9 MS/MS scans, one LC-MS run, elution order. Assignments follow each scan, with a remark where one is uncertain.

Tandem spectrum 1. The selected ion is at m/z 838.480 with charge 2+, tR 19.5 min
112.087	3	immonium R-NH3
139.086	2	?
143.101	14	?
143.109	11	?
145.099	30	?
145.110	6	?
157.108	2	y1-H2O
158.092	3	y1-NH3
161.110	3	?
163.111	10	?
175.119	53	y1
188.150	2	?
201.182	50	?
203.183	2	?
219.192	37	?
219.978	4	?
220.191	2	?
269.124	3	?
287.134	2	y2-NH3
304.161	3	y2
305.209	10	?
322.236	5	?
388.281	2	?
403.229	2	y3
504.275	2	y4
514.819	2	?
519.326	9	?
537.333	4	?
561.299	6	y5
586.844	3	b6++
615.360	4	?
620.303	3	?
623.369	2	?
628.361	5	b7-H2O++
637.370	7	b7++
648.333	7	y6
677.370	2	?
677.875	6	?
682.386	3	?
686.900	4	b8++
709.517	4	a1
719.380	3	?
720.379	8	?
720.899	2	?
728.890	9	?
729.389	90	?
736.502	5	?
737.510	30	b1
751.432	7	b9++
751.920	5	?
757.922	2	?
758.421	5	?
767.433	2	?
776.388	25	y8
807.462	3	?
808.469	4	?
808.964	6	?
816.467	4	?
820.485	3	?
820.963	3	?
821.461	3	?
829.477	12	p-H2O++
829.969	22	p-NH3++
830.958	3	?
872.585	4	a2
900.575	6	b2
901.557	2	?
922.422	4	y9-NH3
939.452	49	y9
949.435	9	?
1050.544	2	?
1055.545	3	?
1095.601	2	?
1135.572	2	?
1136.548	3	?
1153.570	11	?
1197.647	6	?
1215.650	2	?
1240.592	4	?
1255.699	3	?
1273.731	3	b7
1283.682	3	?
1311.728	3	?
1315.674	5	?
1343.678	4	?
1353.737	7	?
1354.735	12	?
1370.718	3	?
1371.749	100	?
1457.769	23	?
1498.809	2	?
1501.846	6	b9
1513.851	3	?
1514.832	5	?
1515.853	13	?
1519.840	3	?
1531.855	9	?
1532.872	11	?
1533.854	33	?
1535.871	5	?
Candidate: (itraq8)-K(itraq8)YGASGTVER
Certainty: 99%

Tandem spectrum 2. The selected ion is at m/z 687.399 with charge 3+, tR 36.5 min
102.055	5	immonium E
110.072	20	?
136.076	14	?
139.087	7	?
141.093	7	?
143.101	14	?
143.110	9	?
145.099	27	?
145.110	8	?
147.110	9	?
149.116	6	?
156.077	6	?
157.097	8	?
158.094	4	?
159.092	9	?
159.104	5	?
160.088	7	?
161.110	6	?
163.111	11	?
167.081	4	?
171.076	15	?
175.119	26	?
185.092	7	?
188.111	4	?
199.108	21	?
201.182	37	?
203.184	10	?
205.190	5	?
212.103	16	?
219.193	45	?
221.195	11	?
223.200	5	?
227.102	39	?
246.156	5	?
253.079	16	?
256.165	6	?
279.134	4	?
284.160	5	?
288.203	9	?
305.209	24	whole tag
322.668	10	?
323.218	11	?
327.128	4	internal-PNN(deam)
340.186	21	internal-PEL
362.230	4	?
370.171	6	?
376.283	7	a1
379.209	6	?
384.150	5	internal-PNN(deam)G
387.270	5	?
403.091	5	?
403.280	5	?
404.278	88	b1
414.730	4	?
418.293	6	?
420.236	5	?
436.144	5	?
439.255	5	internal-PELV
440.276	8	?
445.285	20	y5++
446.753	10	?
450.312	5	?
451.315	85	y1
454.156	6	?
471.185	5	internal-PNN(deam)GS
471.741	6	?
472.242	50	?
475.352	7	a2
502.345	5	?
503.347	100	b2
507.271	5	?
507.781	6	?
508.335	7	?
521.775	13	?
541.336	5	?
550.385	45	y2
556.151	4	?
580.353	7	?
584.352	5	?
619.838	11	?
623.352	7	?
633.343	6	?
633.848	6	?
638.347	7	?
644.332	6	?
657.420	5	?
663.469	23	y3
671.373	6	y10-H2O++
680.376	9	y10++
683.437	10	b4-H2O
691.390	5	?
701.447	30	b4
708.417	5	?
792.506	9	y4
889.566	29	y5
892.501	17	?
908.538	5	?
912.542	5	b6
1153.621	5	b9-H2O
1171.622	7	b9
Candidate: (itraq8)-VVPTPNN(deam)GSPELVK(itraq8)
Certainty: 95%

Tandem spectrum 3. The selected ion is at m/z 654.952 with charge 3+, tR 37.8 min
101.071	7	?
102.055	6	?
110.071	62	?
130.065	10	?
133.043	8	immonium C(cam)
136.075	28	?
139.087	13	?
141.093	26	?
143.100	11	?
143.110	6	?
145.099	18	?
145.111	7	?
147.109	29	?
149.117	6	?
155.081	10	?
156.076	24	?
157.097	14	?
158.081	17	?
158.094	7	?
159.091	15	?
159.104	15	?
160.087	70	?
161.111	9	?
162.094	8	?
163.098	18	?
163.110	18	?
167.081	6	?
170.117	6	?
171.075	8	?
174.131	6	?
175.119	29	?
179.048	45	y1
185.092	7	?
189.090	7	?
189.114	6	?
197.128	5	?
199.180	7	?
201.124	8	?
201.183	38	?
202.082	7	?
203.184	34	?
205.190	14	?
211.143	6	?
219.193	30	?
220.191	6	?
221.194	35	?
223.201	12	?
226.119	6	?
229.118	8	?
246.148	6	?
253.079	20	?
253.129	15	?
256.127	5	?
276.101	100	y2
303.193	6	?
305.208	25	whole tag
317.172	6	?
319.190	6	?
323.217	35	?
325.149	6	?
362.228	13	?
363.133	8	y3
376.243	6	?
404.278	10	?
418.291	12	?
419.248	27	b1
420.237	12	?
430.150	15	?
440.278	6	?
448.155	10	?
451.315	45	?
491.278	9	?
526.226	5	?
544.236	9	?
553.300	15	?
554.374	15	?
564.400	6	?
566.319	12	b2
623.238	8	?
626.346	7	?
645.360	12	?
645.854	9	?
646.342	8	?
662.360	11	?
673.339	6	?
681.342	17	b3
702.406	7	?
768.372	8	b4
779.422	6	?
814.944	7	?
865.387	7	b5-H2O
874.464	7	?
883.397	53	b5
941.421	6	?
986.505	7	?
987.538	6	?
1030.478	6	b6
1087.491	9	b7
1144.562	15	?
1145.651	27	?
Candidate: (itraq8)-NFDSDFGGPGTSNSPC(cam)
Certainty: 99%

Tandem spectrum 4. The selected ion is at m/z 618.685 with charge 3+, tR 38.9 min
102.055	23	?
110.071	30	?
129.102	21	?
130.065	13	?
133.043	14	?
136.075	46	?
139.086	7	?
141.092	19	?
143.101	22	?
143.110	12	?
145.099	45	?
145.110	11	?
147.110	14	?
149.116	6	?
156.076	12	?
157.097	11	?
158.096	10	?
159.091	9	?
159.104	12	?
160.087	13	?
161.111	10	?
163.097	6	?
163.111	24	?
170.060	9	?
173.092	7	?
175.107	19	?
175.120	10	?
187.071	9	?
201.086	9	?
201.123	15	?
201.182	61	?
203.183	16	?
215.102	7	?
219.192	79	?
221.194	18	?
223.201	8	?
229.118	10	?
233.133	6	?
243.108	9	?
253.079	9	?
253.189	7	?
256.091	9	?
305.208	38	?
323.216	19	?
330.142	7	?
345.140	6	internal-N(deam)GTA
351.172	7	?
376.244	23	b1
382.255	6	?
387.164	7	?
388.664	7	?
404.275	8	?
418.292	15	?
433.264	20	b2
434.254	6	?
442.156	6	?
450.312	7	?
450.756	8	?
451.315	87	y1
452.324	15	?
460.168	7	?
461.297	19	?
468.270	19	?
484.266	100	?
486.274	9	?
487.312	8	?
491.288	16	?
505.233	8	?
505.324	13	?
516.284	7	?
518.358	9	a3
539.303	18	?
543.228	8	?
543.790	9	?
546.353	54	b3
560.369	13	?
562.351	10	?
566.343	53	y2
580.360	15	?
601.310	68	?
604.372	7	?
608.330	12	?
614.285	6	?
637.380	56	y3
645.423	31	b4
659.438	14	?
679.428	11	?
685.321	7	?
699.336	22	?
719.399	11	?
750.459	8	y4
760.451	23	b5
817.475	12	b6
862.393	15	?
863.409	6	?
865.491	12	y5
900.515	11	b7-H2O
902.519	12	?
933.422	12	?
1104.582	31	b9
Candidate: (itraq8)-AGLVN(deam)GTADLADK(itraq8)
Certainty: 99%

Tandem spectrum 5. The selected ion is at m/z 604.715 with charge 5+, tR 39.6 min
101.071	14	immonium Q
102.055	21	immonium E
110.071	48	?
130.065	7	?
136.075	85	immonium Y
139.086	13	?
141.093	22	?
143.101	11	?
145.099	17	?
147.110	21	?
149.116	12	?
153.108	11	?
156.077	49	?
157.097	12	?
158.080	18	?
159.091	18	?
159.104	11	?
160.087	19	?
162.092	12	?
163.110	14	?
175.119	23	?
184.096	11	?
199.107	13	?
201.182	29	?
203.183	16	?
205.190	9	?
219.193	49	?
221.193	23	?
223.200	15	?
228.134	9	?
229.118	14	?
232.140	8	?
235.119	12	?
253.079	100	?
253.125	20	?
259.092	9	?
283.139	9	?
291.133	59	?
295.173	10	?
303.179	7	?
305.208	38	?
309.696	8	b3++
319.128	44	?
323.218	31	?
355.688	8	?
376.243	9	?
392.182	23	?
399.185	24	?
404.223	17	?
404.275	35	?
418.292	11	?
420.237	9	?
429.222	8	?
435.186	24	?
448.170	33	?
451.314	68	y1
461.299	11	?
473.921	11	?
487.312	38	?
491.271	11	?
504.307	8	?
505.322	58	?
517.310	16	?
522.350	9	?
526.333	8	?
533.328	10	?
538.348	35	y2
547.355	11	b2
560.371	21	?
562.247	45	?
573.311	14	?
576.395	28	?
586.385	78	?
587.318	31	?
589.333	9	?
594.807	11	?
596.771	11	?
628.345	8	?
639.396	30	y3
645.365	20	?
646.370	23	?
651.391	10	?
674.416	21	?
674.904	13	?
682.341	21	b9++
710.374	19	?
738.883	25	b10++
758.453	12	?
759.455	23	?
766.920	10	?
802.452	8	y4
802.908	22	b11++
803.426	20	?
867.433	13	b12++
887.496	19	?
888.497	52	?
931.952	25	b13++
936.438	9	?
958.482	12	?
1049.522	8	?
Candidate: K(itraq8)NAESERDELQEELNQYTSK(itraq8)
Certainty: 80%
Other possibilities: (itraq8)-KNAESERDELQEELNQYTSK(itraq8) (15%)
Too few site-determining ions to place the modification firmly.

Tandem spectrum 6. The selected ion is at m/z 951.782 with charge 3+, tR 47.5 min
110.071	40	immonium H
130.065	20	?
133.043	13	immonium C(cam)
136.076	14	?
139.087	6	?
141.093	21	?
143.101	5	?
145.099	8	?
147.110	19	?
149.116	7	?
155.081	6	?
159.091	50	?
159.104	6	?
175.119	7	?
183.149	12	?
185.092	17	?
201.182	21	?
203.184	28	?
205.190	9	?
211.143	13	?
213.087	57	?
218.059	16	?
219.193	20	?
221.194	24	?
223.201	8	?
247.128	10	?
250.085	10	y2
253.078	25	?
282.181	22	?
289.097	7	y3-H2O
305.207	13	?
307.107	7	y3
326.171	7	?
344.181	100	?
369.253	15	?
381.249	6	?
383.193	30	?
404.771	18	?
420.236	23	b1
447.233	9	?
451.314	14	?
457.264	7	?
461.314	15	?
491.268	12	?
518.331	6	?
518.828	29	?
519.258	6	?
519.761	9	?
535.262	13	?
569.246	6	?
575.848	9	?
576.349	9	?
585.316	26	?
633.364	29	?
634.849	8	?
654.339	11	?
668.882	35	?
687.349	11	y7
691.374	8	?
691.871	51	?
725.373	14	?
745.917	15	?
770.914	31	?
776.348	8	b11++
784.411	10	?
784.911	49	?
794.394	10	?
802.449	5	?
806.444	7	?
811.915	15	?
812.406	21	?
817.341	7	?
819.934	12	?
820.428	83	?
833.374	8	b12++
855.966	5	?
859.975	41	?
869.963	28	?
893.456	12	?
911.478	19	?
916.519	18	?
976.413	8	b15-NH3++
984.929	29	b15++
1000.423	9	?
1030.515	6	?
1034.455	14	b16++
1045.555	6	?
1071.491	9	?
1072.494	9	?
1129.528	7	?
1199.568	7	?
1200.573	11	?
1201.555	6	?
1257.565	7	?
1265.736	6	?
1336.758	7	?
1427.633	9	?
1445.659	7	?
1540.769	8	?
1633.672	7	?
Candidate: (itraq8)-DFVDSVHC(cam)TADNTSDVVPIAVGC(cam)A
Certainty: 65%
Other possibilities: none of these (35%)

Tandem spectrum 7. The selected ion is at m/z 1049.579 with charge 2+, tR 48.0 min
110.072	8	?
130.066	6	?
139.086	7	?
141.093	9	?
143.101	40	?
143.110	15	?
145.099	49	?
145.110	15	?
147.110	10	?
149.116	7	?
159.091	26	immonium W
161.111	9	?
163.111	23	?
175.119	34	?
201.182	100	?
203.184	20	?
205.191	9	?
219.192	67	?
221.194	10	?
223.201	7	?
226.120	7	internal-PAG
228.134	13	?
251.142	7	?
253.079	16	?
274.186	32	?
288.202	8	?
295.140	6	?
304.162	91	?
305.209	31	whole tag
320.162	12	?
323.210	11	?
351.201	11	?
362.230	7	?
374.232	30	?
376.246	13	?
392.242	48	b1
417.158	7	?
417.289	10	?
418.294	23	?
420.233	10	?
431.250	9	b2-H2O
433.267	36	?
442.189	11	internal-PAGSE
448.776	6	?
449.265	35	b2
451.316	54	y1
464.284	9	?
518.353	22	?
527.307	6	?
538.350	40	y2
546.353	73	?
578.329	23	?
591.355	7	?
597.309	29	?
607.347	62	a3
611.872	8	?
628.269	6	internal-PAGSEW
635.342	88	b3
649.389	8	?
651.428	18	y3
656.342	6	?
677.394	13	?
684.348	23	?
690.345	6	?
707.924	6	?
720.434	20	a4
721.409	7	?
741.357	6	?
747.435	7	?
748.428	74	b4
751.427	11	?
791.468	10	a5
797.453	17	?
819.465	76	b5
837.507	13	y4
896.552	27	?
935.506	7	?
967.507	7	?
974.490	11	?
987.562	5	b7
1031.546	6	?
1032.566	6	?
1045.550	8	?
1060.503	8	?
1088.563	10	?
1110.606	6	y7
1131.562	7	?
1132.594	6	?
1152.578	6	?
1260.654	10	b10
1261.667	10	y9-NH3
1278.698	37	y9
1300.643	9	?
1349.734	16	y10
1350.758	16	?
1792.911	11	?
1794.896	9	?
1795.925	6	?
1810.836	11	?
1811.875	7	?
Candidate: (itraq8)-SGWIAPAGSEWLSK(itraq8) isolated at M+1
Certainty: 99%

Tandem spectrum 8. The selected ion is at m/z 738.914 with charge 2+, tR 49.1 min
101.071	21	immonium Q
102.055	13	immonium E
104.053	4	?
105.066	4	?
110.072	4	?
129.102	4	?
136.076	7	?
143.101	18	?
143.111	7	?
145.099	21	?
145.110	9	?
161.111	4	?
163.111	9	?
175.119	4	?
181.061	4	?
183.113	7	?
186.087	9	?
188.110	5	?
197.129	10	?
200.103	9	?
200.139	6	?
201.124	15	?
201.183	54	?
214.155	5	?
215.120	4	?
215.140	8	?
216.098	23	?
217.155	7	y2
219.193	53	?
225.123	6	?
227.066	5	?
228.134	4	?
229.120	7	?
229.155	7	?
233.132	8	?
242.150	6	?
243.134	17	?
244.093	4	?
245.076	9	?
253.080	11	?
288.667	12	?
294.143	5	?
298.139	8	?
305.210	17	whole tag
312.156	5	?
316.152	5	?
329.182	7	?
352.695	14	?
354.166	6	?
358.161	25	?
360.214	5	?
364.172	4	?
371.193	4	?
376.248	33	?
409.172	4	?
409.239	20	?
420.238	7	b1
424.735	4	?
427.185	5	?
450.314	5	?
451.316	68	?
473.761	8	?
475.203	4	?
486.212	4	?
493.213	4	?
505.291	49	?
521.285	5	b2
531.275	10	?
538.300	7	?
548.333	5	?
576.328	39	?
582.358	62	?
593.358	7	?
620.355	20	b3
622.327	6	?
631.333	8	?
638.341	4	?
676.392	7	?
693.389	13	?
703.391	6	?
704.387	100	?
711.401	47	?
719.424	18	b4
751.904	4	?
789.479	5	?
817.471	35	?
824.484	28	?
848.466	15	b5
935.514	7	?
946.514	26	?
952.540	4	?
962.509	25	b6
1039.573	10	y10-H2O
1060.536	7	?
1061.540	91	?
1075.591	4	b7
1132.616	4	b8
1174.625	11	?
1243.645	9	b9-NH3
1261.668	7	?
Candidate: (itraq8)-DTVVENLGQVV
Certainty: 90%

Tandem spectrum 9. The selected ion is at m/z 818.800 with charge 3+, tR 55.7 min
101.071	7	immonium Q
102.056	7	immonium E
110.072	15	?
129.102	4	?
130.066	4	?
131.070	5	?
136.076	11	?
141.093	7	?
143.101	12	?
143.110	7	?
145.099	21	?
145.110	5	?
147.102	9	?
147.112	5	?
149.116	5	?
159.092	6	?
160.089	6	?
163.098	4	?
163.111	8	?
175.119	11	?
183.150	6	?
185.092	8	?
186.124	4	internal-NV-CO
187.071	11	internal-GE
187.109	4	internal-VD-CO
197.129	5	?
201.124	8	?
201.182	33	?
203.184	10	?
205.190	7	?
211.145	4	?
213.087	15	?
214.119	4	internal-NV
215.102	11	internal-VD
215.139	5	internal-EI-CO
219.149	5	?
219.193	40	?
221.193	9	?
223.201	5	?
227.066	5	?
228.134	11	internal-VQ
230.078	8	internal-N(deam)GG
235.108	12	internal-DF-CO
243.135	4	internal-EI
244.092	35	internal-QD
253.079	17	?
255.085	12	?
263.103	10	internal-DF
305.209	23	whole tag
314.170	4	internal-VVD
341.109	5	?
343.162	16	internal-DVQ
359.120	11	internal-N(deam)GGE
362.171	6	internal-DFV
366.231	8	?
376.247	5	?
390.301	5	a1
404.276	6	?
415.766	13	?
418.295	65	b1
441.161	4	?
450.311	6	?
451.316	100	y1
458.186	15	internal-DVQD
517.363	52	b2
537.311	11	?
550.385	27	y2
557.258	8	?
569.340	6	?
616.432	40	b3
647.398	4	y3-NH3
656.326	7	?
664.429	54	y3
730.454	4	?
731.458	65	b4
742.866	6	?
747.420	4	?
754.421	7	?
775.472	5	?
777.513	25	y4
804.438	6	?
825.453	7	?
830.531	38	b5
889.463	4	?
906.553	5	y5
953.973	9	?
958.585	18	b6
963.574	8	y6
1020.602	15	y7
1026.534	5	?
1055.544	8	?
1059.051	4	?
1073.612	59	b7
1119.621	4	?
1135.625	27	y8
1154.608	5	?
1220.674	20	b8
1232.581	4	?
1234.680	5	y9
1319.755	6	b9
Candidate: (itraq8)-IVVDVQDFVN(deam)GGEINVK(itraq8)
Certainty: 85%
Other possibilities: none of these (15%)

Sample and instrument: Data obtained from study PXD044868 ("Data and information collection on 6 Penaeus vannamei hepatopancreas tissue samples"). The sample is from Penaeus vannamei. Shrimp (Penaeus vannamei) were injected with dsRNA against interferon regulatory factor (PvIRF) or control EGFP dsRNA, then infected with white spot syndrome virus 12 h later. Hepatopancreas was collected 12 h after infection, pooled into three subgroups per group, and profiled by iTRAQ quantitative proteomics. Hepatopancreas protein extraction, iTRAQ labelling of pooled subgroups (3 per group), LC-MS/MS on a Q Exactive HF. Conditions of this sample: material: hepatopancreas; treatment: white spot syndrome virus infection; time: 12 h post infection. The protease here was trypsin. The instrument was Q Exactive HF.